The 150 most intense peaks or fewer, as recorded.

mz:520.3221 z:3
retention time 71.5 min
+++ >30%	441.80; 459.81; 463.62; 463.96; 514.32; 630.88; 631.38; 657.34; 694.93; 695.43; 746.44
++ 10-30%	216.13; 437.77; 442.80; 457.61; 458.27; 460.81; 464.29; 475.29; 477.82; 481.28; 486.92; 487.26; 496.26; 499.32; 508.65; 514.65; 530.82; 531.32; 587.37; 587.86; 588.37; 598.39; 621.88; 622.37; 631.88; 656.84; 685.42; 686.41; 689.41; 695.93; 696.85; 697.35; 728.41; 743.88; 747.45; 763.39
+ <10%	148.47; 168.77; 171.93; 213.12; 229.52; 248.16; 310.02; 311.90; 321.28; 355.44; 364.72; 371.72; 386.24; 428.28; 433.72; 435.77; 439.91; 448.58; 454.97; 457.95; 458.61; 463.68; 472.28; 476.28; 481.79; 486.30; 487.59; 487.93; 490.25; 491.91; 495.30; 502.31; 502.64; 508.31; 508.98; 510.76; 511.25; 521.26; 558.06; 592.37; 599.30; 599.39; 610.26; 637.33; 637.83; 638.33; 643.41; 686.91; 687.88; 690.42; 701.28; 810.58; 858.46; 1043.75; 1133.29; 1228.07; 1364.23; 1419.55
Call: GLKSLVSKGTLVQTK - 50%; alternatively GIKSLVSKGTLVQTK - 50%
These differ only by I and L, which have the same mass.
Precursor neutral mass: 1557.944 Da
Labelled peaks (top candidate):
m/z 248.16: y2
m/z 364.72: y7-H2O 2+
m/z 386.24: b4
m/z 428.28: KSLV internal
m/z 435.77: b9 2+
m/z 437.77: y8 2+
m/z 463.62: y13 3+
m/z 463.96: y13 3+ 13C
m/z 464.29: y13 3+ 13C2
m/z 472.28: y9-H2O 2+
m/z 475.29: y4
m/z 481.28: y9 2+
m/z 481.79: y9 2+ 13C
m/z 486.30: b10 2+
m/z 499.32: b5
m/z 514.32: precursor-H2O 3+
m/z 514.65: precursor-H2O 3+ 13C
m/z 530.82: y10 2+
m/z 531.32: y10 2+ 13C
m/z 587.37: y11 2+
m/z 587.86: y11 2+ 13C
m/z 588.37: y11 2+ 13C2
m/z 592.37: b12 2+
m/z 598.39: b6
m/z 599.39: b6 13C
m/z 621.88: y12-H2O 2+
m/z 622.37: y12-NH3 2+
m/z 630.88: y12 2+
m/z 631.38: y12 2+ 13C
m/z 631.88: y12 2+ 13C2
m/z 685.42: b7
m/z 686.41: y13-NH3 2+
m/z 686.91: y13-NH3 2+ 13C
m/z 689.41: y6
m/z 690.42: y6 13C
m/z 694.93: y13 2+
m/z 695.43: y13 2+ 13C
m/z 695.93: y13 2+ 13C2
m/z 746.44: y7
m/z 747.45: y7 13C

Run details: Species of origin: Homo sapiens. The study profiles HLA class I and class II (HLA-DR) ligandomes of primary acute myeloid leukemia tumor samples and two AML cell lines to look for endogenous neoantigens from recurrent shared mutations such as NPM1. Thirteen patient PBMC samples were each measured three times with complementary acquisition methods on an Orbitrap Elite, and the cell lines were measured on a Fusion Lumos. The peptides went into the measurement without being digested by a protease. The experiment used CID for fragmentation.